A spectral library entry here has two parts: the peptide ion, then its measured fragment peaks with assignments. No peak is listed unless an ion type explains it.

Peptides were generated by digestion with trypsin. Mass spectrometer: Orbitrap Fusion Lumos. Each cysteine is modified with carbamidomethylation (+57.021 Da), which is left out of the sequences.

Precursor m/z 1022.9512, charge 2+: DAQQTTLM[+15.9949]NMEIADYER
101.071	262	immonium Q
159.076	304	a2
175.119	469	y1
187.071	238	b2
257.125	180	internal QQ
287.134	83	a3
304.161	139	y2
315.130	286	b3
443.189	163	b4
467.224	864	y3
526.225	78	b5-H2O
544.234	85	b5
582.251	319	y4
653.288	587	y5
766.376	365	y6
895.415	357	y7
1140.495	195	y9
1223.536	999	y10-CH4SO
1287.539	286	y10
1538.708	190	y13-CH4SO
Assignment confidence: 98%